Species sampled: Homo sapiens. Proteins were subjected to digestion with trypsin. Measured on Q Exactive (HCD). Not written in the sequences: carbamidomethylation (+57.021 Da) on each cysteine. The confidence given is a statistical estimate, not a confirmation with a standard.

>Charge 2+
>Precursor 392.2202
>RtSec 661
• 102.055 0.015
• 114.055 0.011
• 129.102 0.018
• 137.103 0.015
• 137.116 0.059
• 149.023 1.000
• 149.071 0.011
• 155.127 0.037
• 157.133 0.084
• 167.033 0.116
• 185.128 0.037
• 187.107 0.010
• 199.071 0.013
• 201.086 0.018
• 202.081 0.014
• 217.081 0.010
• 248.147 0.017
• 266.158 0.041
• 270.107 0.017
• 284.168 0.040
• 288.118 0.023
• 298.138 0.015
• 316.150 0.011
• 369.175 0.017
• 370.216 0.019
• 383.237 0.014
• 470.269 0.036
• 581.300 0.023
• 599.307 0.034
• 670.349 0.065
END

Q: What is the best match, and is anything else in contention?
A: LAESVEK(+8)
Probability: 0.99
Other possibilities: nothing close

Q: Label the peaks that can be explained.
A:
a2+	157.133
y6+	670.349
y1-H2O+	137.116
y2-H2O+	266.158
y2+	284.168
b2+	185.128
y1+	155.127
y4+	470.269
y5+	599.307
AES internal	288.118
y5-H2O+	581.300
AES-H2O internal	270.107
immonium E	102.055
ESV-H2O internal	298.138
y3+	383.237
ESV internal	316.150

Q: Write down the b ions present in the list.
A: b2.

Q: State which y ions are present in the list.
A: y1, y2, y3, y4, y5 and y6.